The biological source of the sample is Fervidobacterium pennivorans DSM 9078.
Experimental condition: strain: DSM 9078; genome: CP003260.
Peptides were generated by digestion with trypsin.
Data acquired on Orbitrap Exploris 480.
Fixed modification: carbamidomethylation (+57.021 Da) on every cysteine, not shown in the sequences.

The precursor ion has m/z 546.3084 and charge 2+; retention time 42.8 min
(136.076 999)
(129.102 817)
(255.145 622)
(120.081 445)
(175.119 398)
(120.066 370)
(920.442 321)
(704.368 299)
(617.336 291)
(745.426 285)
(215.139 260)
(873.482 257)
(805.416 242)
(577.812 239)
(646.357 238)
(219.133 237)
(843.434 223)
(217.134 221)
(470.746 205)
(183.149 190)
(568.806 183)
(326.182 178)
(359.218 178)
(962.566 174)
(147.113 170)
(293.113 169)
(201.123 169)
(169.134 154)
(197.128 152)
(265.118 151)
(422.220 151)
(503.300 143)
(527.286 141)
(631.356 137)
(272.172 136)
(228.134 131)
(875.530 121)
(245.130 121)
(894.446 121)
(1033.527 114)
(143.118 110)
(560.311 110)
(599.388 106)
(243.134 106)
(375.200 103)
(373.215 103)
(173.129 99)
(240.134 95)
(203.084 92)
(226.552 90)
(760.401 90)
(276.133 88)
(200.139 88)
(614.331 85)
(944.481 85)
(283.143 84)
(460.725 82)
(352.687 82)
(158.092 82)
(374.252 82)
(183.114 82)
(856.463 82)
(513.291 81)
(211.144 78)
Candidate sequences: {"IEKGAFVQVT": "99%"}
Modified residues: none; Formula: C50H82N12O15; Error: -0.0 ppm; Matched intensity: 25%; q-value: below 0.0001; Protein match: ABC-type dipeptide transport system, periplasmic component (Ferpe_1462, H9UDD8); Organism: Fervidobacterium pennivorans; Cleavage: one end was not made by the enzyme
Annotation:
y1	120.066
Imm-F	120.081
y2-H2O	201.123
a2	215.139
y2	219.133
b2	243.134
GAF internal	276.133
b7 2+	373.215
FVQ internal	375.200
b6	646.357
y7-NH3	704.368
b7	745.426
b8-NH3	856.463
b8	873.482